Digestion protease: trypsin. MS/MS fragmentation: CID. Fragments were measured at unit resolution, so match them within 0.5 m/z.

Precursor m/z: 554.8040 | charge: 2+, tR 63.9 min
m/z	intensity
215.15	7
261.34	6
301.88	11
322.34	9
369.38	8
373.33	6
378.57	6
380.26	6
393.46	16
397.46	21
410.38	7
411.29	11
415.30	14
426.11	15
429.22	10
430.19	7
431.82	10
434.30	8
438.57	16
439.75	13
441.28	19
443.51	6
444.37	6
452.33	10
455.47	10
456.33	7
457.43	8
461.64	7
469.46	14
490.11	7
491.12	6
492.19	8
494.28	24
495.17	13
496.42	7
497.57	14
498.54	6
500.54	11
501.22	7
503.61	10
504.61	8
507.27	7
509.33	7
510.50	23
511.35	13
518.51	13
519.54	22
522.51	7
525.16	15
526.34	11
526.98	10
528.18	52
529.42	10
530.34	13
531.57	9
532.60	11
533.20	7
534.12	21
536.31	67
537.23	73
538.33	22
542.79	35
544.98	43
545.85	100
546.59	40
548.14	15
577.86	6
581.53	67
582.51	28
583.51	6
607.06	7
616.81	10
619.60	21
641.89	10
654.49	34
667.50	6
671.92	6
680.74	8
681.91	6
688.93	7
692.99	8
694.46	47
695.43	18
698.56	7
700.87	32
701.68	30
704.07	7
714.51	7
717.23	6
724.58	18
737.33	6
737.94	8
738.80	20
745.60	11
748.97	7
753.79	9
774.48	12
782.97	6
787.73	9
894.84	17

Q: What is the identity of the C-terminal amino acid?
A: R (arginine).

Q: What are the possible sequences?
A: VDSLLSTAFR
Est. probability: 99%
Competing matches: none

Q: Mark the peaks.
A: b2 215.15; y2 322.34; y3 393.46; b4 415.30; y4 494.28; b5 528.18; precursor-H2O++ 545.85; y5 581.53; y5 iso1 582.51; y6 694.46; y6 iso1 695.43; b7-H2O 698.56

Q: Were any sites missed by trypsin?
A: Missed sites: 0.

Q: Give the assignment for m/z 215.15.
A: m/z 215.15: b2, the first 2 residues (VD), charge 1+.

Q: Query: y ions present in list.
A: y2, y3, y4, y5 and y6.